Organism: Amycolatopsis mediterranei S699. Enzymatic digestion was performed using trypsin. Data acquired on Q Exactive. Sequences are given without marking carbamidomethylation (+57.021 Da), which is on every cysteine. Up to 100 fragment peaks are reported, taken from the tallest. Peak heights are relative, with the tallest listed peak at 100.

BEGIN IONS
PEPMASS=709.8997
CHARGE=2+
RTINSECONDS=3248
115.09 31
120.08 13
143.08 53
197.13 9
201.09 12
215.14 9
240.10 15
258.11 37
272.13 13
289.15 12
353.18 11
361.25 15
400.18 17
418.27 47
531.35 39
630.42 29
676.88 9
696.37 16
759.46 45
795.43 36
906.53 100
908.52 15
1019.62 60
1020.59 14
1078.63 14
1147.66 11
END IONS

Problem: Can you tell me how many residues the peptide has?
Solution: A total of 13 residues.

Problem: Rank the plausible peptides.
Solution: AAEQLFEVLGTLK [high]

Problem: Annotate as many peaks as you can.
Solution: 115.09 -> a2, 120.08 -> F immonium, 143.08 -> b2, 197.13 -> int. TL-H2O, 201.09 -> int. AE, 215.14 -> int. TL, 240.10 -> int. EQ-H2O, 258.11 -> int. EQ, 272.13 -> b3, 361.25 -> y3, 400.18 -> b4, 418.27 -> y4, 531.35 -> y5, 630.42 -> y6, 759.46 -> y7, 906.53 -> y8, 1019.62 -> y9, 1147.66 -> y10
Likely interfering peptide: IDLGLLVTGVTYR, 2+, precursor 710.42. Ions: 696.37 -> y6, 795.43 -> y7, 908.52 -> y8, 1078.63 -> y10